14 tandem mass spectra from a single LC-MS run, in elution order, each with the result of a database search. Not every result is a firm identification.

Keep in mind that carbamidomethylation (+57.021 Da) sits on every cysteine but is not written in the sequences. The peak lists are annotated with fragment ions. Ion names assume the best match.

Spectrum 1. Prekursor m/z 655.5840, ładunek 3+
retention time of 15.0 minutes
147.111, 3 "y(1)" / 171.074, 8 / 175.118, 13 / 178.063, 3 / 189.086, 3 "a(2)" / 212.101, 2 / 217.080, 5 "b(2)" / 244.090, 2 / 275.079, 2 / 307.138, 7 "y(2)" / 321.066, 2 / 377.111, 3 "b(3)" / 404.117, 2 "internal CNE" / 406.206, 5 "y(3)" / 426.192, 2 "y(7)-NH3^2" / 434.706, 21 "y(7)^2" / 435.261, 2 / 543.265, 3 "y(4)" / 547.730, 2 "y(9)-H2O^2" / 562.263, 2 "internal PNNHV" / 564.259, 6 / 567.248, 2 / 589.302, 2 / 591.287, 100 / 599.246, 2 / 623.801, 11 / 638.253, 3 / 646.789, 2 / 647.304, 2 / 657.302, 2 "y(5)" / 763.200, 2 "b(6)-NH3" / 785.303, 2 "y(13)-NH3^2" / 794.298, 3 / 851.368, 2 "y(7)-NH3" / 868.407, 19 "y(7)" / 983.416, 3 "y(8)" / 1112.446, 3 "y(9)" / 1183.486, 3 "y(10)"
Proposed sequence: TDCCNEAEDPNNHVCK via the M+2 peak 0.55 / TDCCN(deam)EAEDPNNHVCK via the M+1 peak 0.45
The 1 Da shift has two readings: isotope or deamidation.

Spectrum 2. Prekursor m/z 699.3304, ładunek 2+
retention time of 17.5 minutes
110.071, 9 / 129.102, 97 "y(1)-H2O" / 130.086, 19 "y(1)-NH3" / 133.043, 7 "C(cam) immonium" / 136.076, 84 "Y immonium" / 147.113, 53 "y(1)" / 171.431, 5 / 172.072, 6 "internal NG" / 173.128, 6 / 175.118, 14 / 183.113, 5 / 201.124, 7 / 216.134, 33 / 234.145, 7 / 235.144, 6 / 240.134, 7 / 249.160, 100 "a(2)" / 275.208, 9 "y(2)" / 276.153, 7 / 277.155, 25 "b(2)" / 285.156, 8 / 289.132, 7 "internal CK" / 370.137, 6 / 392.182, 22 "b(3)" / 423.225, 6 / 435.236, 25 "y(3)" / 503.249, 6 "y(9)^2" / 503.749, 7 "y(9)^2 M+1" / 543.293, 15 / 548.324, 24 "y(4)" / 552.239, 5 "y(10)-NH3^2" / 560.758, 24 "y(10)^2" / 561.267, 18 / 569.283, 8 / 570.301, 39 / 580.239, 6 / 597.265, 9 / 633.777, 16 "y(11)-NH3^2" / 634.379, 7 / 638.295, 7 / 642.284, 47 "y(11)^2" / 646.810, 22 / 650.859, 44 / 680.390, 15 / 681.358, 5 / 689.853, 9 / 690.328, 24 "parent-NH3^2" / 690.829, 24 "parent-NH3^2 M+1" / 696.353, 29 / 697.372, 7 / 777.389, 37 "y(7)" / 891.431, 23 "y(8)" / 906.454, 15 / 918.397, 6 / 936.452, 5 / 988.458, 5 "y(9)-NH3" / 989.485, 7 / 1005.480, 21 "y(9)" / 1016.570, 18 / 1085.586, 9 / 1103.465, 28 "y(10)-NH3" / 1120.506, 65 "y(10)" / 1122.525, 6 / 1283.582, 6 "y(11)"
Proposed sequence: IYDNNGGDICKK via the M+1 peak 0.99
Stretches of unproven order: G6-D8

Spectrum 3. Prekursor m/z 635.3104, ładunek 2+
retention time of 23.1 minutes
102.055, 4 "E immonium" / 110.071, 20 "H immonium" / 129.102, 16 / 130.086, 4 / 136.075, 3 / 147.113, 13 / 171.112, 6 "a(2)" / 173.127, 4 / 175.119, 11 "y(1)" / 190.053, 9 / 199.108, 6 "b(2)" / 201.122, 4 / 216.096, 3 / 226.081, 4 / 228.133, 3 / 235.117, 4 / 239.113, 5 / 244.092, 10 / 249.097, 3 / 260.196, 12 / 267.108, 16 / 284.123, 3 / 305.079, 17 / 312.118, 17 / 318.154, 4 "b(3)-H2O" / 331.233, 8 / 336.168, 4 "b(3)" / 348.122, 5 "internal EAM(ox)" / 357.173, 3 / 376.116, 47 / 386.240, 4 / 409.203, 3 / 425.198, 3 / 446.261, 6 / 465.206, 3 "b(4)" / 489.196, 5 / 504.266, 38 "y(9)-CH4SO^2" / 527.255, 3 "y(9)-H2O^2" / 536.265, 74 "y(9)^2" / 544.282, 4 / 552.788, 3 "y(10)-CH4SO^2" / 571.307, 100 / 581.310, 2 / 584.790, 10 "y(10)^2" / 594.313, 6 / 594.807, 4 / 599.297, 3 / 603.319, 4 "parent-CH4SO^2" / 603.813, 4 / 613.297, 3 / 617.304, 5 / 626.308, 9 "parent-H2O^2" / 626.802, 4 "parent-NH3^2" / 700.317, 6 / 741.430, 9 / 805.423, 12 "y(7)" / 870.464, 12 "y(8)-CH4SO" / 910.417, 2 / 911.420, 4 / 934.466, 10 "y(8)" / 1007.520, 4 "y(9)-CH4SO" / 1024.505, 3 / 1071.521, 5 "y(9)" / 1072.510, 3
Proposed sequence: TPHEAM(ox)ELVAR 0.90
Precursor error: -9.5 ppm
Stretches of unproven order: A5-A10

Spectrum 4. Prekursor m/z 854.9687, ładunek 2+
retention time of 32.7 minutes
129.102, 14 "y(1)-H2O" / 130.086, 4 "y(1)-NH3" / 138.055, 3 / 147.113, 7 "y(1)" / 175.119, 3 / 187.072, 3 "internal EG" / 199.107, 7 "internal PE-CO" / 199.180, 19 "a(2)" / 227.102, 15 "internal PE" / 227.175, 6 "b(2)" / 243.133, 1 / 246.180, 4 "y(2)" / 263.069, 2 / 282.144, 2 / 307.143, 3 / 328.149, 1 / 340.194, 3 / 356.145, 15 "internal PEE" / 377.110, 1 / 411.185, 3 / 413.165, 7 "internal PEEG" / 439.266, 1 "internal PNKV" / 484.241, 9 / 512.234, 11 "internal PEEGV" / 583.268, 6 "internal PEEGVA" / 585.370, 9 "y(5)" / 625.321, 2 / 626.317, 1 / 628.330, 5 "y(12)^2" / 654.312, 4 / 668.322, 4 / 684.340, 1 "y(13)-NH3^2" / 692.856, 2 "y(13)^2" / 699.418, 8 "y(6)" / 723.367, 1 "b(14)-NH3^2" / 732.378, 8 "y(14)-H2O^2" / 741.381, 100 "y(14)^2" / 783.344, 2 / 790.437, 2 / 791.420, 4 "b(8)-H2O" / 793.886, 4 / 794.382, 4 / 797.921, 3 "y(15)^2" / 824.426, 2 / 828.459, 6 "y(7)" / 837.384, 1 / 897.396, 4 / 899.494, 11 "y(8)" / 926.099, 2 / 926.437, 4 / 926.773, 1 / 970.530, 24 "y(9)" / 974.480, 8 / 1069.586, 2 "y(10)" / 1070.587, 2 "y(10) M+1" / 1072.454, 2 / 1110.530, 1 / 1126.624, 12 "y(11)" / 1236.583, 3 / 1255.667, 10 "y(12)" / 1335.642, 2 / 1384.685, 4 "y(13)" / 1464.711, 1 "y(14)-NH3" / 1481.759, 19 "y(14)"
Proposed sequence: IIPEEGVAAENPNKVK via the M+1 peak 0.99
Stretches of unproven order: P12-K14

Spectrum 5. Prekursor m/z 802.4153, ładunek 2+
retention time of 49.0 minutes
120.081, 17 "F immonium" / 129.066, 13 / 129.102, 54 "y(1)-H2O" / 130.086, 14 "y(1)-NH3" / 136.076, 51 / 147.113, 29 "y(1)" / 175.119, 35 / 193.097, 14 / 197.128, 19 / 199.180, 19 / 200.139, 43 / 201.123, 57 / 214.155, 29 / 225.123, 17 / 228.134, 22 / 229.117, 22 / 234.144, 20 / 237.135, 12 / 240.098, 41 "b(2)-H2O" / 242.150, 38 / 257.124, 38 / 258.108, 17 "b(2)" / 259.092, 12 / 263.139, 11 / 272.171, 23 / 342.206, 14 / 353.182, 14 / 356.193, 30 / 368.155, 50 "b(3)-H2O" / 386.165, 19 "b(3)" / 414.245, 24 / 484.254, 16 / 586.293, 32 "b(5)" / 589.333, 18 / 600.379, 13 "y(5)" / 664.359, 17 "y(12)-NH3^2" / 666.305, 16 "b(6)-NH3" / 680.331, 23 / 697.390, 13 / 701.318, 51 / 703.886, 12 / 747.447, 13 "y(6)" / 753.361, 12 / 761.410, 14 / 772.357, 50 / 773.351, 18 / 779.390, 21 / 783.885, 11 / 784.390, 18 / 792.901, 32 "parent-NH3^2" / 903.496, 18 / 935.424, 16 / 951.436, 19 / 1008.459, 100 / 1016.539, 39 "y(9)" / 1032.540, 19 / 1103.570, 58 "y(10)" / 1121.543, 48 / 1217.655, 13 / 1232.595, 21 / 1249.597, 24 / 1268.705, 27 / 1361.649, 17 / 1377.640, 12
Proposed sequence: EQQISPGDFPDLKK via the M+2 peak 0.99
Stretches of unproven order: E1-Q2, P6-D8, P10-K13

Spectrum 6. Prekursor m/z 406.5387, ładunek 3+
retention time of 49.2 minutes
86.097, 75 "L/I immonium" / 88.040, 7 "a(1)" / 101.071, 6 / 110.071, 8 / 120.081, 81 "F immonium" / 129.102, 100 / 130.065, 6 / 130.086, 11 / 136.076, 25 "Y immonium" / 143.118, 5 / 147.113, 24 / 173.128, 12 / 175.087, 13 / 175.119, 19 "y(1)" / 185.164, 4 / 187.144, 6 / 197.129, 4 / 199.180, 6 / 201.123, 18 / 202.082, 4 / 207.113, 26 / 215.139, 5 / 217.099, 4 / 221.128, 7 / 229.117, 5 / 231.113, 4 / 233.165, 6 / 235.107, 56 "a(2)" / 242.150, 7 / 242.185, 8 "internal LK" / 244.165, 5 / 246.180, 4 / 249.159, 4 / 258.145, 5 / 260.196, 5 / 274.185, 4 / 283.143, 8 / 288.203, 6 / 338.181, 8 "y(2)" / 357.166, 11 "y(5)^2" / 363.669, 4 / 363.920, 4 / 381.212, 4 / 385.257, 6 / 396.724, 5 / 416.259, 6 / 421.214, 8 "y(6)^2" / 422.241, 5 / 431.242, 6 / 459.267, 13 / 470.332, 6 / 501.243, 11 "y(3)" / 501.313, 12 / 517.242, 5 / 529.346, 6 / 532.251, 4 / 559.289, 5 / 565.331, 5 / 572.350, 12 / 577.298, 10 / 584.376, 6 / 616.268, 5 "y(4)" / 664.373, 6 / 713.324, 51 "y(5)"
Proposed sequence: DFLKPDYYR via the M+1 peak 0.99
Stretches of unproven order: D1-L3

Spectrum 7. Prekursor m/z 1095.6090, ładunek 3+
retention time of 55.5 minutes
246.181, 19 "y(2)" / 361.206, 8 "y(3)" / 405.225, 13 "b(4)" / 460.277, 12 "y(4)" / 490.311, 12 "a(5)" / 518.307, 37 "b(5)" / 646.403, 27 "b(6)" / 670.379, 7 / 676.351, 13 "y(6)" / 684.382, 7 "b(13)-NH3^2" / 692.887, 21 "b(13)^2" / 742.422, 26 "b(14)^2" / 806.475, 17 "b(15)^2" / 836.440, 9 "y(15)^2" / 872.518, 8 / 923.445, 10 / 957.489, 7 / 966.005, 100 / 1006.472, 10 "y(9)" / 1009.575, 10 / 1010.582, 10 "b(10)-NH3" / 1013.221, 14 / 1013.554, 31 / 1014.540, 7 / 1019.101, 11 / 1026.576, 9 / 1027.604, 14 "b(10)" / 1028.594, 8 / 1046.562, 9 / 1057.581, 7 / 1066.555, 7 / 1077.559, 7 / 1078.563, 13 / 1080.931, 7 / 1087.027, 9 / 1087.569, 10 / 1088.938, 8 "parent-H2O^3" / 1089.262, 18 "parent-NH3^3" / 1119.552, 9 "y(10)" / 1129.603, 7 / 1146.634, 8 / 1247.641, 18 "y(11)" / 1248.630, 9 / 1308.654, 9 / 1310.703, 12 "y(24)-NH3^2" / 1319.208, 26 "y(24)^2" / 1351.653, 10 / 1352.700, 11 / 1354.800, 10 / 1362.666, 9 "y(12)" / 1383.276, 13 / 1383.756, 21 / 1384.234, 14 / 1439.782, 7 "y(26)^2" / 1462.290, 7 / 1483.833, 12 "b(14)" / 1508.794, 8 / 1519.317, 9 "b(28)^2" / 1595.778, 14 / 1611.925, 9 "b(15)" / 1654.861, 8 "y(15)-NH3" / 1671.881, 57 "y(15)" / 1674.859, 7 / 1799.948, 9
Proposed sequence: IGPHLKPNAVQTQVKPVLDKLNTDTDVDVK via the M+2 peak 0.99
Stretches of unproven order: I1-H4, P7-V10, Q11-Q13, P16-L18, N22-D24, T25-D26, V29-K30

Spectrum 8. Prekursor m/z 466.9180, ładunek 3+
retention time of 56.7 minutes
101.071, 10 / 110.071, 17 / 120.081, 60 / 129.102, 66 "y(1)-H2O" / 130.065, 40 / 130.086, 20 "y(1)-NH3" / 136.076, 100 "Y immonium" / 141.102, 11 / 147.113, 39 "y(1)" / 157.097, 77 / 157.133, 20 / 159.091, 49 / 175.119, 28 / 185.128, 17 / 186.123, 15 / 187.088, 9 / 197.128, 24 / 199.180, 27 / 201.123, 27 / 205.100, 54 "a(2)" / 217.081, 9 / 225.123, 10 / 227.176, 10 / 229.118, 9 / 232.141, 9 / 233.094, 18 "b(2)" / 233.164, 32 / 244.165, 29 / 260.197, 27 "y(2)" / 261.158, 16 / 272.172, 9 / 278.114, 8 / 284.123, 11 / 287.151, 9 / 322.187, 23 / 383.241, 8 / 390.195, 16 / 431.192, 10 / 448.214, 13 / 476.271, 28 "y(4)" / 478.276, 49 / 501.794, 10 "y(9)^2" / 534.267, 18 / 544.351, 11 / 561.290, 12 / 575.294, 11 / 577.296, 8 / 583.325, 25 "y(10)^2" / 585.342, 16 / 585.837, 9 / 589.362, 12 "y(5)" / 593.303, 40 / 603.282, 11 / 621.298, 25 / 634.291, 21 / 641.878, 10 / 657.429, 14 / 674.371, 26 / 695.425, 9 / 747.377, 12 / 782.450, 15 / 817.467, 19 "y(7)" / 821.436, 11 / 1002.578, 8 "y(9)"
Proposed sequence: TMYGKDLISELK via the M+1 peak 0.99
Stretches of unproven order: T1-M2, G4-K5, D6-L7, S9-E10

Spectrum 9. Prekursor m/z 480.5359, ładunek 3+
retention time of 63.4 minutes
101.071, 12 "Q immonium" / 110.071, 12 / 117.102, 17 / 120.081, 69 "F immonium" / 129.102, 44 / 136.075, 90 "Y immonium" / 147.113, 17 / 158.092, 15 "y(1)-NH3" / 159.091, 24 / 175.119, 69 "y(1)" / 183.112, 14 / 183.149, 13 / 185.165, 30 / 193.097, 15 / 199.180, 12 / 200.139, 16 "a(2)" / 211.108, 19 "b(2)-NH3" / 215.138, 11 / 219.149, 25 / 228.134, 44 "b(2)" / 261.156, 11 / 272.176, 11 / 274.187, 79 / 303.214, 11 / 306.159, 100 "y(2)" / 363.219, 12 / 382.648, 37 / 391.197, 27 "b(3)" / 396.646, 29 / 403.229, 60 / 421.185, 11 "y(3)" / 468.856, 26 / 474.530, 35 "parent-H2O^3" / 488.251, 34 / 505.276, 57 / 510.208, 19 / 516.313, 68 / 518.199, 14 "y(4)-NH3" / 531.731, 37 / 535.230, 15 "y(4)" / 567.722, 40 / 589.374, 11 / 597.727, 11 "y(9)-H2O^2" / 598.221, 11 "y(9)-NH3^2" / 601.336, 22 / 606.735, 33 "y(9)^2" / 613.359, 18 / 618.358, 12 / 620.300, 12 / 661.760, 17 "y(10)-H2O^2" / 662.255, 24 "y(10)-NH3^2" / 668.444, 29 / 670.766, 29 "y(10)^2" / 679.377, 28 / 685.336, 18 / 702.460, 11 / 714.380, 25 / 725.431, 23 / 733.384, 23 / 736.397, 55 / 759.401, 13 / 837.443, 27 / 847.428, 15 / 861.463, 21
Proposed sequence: VQYFSELNDMR plus a calcium ion in place of two protons (+37.947 Da), site not determined 0.90

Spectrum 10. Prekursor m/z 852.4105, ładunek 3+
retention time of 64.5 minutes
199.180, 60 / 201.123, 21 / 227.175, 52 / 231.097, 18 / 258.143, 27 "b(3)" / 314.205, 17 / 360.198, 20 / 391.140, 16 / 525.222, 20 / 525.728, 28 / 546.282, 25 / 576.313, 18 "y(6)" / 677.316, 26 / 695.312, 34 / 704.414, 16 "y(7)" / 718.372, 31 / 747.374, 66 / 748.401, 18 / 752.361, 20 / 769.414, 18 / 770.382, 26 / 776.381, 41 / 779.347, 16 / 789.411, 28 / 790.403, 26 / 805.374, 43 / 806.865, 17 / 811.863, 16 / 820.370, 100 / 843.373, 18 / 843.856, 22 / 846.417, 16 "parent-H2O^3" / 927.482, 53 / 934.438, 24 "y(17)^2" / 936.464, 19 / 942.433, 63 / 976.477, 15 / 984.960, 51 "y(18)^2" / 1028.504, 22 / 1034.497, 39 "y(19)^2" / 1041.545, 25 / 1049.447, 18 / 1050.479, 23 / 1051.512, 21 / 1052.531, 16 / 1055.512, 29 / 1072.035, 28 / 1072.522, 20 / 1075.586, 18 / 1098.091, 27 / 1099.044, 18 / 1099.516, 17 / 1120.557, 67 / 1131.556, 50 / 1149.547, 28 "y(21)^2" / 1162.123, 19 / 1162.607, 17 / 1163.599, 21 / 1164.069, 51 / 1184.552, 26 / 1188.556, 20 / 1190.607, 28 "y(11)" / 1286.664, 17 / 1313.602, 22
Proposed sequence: TGVTEVTGDEYNVEELDKGPGAFK 0.90
Precursor error: +0.9 ppm
Stretches of unproven order: T1-V3, T4-E5, G8-V13, E14-D17, G19-K24

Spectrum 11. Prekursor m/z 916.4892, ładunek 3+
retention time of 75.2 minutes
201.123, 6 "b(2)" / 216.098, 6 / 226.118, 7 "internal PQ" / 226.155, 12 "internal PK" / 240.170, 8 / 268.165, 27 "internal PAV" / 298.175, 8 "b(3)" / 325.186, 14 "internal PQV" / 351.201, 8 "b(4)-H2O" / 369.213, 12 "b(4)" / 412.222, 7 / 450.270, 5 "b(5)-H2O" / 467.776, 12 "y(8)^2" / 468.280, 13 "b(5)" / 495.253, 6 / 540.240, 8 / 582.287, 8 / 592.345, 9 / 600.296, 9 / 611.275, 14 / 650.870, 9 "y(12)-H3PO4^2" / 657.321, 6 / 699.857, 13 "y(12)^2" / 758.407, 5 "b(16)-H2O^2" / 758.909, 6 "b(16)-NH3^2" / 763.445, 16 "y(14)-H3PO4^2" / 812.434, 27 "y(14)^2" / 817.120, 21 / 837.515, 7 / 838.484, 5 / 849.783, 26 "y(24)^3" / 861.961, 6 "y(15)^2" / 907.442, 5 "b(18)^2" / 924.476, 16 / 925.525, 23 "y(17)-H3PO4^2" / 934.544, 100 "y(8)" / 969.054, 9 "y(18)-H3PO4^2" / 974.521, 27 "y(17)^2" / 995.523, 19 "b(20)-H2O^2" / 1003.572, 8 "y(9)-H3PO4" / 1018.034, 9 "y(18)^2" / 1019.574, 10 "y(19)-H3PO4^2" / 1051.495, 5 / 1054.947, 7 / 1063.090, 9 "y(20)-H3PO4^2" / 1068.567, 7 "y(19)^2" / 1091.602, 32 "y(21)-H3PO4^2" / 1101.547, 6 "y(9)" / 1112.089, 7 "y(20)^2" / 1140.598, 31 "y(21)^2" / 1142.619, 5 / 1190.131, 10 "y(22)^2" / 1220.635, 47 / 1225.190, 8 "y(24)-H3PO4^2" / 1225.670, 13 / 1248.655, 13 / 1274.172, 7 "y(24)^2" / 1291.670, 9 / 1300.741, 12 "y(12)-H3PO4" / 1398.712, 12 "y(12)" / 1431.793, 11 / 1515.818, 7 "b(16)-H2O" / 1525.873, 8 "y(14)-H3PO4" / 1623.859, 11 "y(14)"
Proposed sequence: SLPAVGSTSPQVPKPSIS(ph)PPPIQNLR 0.95
Precursor error: +1.4 ppm
Stretches of unproven order: S1-L2, P10-Q11, P13-K14, P15-I17, P19-R26

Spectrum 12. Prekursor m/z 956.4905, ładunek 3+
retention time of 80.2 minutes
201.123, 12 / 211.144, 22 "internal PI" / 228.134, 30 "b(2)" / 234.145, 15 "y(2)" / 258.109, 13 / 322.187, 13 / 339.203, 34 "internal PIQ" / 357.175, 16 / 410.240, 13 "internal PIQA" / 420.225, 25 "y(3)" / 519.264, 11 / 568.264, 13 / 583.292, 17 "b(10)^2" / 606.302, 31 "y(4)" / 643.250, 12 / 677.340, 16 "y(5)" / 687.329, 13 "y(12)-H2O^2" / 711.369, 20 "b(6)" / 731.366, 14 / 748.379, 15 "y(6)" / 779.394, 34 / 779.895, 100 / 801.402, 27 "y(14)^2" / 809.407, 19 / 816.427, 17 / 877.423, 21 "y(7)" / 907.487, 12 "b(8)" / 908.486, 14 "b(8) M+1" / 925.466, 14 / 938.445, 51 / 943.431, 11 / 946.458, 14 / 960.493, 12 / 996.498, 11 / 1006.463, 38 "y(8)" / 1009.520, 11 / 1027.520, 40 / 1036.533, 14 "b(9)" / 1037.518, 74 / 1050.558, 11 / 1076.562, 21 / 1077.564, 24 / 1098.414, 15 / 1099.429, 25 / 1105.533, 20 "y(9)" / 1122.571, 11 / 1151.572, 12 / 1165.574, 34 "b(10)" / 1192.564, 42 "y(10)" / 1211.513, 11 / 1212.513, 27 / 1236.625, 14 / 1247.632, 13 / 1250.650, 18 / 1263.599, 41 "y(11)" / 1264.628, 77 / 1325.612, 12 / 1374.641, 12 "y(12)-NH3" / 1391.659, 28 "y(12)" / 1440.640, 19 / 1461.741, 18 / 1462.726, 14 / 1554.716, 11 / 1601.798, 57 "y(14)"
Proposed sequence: LNPKEEPVEEVPIQASVEEAAWWSK via the M+2 peak 0.99
Stretches of unproven order: L1-N2, P3-E6, P7-V8, P12-I13, S24-K25

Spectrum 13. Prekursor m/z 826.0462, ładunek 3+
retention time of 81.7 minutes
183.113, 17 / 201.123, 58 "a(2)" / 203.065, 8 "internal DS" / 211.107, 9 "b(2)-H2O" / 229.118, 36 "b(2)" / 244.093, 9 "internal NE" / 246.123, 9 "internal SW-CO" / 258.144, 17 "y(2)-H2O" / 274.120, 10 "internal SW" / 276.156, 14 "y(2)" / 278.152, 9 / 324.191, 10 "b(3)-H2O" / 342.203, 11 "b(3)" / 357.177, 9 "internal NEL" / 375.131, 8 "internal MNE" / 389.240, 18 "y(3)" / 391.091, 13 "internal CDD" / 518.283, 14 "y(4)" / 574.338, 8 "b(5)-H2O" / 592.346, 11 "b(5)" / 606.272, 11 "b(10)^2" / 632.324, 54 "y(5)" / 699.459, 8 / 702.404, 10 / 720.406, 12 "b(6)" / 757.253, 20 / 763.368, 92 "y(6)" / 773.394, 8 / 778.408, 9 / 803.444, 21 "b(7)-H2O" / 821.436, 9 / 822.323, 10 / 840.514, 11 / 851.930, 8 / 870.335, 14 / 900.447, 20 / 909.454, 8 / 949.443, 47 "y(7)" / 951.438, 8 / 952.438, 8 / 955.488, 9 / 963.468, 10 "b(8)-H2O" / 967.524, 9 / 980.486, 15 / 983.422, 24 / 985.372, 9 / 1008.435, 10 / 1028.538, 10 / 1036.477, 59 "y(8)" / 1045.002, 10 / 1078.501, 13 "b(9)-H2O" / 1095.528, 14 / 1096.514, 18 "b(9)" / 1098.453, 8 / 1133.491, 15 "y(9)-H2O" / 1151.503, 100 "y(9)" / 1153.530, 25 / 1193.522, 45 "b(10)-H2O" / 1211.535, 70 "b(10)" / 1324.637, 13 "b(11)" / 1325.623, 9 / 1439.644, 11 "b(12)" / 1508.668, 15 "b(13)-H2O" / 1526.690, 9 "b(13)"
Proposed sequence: EVLIHQTCDDIDSWMNELEK via the M+1 peak 0.99
Stretches of unproven order: E1-V2, I4-H5, T7-D9, E19-K20

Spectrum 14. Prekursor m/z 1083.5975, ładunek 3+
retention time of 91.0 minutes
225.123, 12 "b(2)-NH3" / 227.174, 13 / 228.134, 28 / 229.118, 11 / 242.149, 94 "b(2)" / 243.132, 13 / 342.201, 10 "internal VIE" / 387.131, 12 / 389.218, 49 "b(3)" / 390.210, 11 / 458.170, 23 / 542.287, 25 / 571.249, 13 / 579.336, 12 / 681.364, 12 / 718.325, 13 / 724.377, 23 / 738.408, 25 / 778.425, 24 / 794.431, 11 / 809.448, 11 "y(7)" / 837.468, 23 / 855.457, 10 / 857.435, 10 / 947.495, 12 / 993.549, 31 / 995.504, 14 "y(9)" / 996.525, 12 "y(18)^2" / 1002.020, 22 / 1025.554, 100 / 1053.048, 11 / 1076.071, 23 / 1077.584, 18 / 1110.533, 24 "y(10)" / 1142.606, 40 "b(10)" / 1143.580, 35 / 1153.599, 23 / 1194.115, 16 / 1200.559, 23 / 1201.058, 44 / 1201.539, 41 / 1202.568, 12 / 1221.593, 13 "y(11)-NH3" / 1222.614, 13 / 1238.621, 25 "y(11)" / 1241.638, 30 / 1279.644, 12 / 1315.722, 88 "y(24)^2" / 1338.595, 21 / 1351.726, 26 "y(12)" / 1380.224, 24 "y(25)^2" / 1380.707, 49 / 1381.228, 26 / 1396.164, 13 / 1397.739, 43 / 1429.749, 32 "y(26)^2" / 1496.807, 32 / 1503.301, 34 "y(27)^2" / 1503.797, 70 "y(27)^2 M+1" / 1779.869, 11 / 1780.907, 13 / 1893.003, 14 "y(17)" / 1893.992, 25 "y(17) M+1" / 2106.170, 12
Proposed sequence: IQFVEPDLSILVIEDAILKDEGLYSLSAR via the M+2 peak 0.90
Stretches of unproven order: I1-Q2, P6-I10, I13-I17, E21-G22, L23-R29

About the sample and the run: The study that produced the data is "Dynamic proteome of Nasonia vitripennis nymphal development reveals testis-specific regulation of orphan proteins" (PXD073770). Origin (species): Nasonia vitripennis. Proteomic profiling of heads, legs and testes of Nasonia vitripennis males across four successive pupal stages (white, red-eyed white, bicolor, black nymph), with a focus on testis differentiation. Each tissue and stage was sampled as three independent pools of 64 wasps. Protease: trypsin. Mass spectrometer used: Q Exactive HF.